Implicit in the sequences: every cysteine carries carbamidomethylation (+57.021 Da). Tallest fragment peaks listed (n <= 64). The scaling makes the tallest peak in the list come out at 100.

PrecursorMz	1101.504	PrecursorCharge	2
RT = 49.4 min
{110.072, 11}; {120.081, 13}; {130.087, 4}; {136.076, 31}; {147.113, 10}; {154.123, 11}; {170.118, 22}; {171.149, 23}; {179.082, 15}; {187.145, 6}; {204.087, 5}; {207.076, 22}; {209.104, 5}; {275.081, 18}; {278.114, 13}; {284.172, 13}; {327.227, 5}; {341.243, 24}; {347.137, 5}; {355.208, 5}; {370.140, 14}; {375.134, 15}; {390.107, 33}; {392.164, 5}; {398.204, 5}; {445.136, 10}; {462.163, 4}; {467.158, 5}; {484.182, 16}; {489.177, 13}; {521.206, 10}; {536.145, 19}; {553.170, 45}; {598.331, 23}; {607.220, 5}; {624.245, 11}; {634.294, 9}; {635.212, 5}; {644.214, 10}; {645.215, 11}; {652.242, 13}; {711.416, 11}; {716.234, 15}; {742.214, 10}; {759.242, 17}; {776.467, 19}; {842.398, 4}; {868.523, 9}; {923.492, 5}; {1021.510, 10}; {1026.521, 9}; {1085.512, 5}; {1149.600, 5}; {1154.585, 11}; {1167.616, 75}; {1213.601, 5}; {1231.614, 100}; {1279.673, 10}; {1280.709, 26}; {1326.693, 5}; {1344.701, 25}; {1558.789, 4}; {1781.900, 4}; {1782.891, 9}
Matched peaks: {"y1 +K": 147.113, "y2 +H": 284.172, "y3 +A": 355.208, "y6 +GSV": 598.331, "y7 +I": 711.416, "y11": 1231.614, "y12 +L": 1344.701, "y14 +DV": 1558.789, "b1 +[Carbamyl]-Y": 207.076, "b2 +Y": 370.140, "b3 +N": 484.182, "b4 +C": 644.214, "b5 +D": 759.242, "y1-NH3": 130.087, "y9-CH4SO": 923.492, "y11-CH4SO": 1167.616, "y11-H2O": 1213.601, "y12-CH4SO": 1280.709, "y12-H2O": 1326.693, "b3-NH3": 467.158, "b5-NH3": 742.214, "a1": 179.082, "CDV internal": 375.134, "NCD internal": 390.107, "PFM[Oxidation] internal": 392.164, "NCDV internal": 489.177, "PFM[Oxidation]E internal": 521.206, "YNCD internal": 553.170, "PFM[Oxidation]EI internal": 634.294, "imm H": 110.072, "imm F": 120.081, "imm Y": 136.076}
Best hit: [Carbamyl]-YYNCDVLPFM[Oxidation]EIGSVAHK
P(correct): 85%
Modified residues: carbamylation on the N-terminus and oxidation on M10 | Chemical formula: C98H144N24O30S2 | Theoretical neutral mass: 2200.9922 Da | Share of listed intensity explained: 65% | Bonds covered: 12 of 17 | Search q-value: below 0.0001 | Neutral mass: 2200.993 Da | Residues the ladder does not order: P8-E11, G13-V15

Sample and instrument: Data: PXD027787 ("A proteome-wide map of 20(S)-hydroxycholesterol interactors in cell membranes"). Sampled organism(s): Mus musculus. Conditions of this sample: strain: NIH3T3; material: cell lysate; extract: biotinylated 20(S)-hydroxycholesterol probe pulldown. Enzyme: trypsin. The fragmentation method was HCD.